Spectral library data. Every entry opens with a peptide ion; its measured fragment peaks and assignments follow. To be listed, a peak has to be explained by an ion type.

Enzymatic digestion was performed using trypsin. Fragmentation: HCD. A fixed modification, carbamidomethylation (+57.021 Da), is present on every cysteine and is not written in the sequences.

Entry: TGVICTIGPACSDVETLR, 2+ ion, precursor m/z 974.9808
(158.09,21) [y1-NH3],
(159.08,58) [b2],
(175.12,95) [y1],
(244.07,43) [int(CT-H2O)],
(258.14,403) [b3],
(262.08,49) [int(CT)],
(274.12,53) [int(IC)],
(343.24,35) [a4],
(357.16,136) [int(ICT-H2O)],
(371.23,105) [b4],
(375.17,53) [int(ICT)],
(389.25,62) [y3],
(432.19,43) [int(CTIG)],
(518.30,35) [y4],
(531.26,59) [b5],
(614.30,63) [b6-H2O],
(617.36,192) [y5],
(632.32,53) [b6],
(727.38,35) [b7-H2O],
(819.42,59) [y7],
(979.45,47) [y8],
(1147.54,480) [y10],
(1187.55,71) [y11-NH3],
(1204.56,1000) [y11],
(1317.64,209) [y12],
(1418.70,234) [y13],
(1578.72,195) [y14],
(1579.72,209) [y14 iso1]
Estimated confidence: very strong

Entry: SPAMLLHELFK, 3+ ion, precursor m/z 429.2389
(102.06,225) [Imm-E],
(104.05,236) [Imm-M],
(110.07,1000) [Imm-H],
(120.08,843) [Imm-F],
(129.10,599) [y1-H2O],
(130.09,677) [y1-NH3],
(147.11,697) [y1],
(157.10,729) [a2],
(185.09,276) [b2],
(204.13,89) [y3++],
(238.12,61) [b3-H2O],
(256.13,100) [b3],
(294.18,249) [y2],
(300.14,101) [int(PAM)],
(316.17,121) [int(AML)],
(337.19,235) [y5++],
(362.18,135) [int(LHE-H2O)],
(364.23,108) [int(LLH)],
(380.19,291) [int(LHE)],
(393.73,111) [y6++],
(400.23,396) [y10+++],
(407.27,130) [y3],
(413.22,108) [int(PAML)],
(493.28,173) [int(LLHE)],
(536.31,190) [y4],
(551.31,138) [y9++],
(551.81,150) [y9++ iso1],
(673.37,340) [y5],
(786.45,318) [y6],
(899.53,312) [y7]
Estimated confidence: very strong

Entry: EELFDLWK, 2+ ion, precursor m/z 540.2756
(84.05,194) [Imm-E-H2O],
(84.08,88) [Imm-K-NH3],
(86.10,1000) [Imm-L/I],
(88.04,14) [Imm-D],
(102.06,150) [a1],
(120.08,490) [Imm-F],
(129.10,76) [y1-H2O],
(130.09,81) [y1-NH3],
(147.11,137) [y1],
(159.09,201) [Imm-W],
(201.12,35) [int(DL-CO)],
(215.14,43) [int(EL-CO)],
(229.12,16) [int(DL)],
(231.10,155) [a2],
(233.17,87) [int(LF-CO)],
(235.11,15) [int(FD-CO)],
(241.08,90) [b2-H2O],
(243.13,20) [int(EL)],
(259.09,86) [b2],
(261.16,45) [int(LF)],
(263.10,41) [int(FD)],
(272.18,29) [int(LW-CO)],
(300.17,30) [int(LW)],
(316.16,24) [y2-NH3],
(333.19,214) [y2],
(354.17,52) [b3-H2O],
(376.19,131) [int(LFD)],
(446.28,103) [y3],
(561.30,161) [y4],
(708.37,196) [y5],
(821.45,50) [y6]
Estimated confidence: very strong

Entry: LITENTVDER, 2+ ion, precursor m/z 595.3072
(84.05,154) [Imm-E-H2O],
(86.10,1000) [Imm-L/I],
(87.06,66) [Imm-N],
(102.06,105) [Imm-E],
(112.09,35) [Imm-R-NH3],
(158.09,49) [y1-NH3],
(175.12,153) [y1],
(197.13,96) [int(IT-H2O)],
(198.09,28) [int(NT-H2O)],
(199.18,654) [a2],
(203.10,98) [int(TE-CO)],
(215.14,151) [int(IT)],
(216.10,37) [int(NT)],
(226.08,45) [int(EN-H2O)],
(227.07,28) [int(DE-H2O)],
(227.18,189) [b2],
(231.10,97) [int(TE)],
(244.09,37) [int(EN)],
(245.08,40) [int(DE)],
(304.16,333) [y2],
(328.22,34) [b3],
(419.19,47) [y3],
(518.26,37) [y4],
(586.30,28) [prec-H2O++],
(619.31,103) [y5],
(716.31,37) [y6-NH3],
(733.35,188) [y6],
(862.39,124) [y7],
(946.42,46) [y8-NH3],
(963.44,545) [y8],
(1076.52,38) [y9]
Estimated confidence: very strong